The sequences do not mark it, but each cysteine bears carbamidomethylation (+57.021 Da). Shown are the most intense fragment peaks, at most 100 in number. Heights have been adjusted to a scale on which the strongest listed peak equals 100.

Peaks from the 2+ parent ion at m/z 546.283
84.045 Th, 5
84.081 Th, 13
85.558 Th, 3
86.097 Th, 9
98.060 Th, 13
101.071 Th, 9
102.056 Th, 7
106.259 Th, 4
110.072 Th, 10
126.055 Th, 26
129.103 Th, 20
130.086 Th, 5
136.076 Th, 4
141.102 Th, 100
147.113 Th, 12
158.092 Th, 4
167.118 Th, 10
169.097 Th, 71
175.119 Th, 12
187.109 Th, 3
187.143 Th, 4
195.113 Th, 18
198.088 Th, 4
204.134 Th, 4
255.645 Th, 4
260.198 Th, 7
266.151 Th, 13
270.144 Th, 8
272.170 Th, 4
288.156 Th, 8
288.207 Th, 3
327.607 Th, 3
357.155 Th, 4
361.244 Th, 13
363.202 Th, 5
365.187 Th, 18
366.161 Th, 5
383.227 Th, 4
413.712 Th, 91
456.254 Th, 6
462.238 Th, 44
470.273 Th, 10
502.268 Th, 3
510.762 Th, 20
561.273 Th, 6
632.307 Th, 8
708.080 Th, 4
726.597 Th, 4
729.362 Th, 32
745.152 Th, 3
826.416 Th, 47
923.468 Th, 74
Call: APPPPAGSGGAGR
Chance of being right: 99%
Mods: none | Theoretical neutral mass: 1090.5520 Da | Intensity explained: 70% | Precursor neutral mass: 1090.551 Da
Assignments: a2 141.10; y1-17 158.09; PP-28 internal 167.12; b2 169.10; y1 175.12; PP internal 195.11; b3 266.15; b4 363.20; y9^2 365.19; y10^2 413.71; y11^2 462.24; y12^2 510.76; y7 561.27; y8 632.31; y9 729.36; y10 826.42; y11 923.47

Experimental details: Peptides were produced with trypsin as the protease. Fragmentation was carried out by HCD, with Q Exactive as the instrument.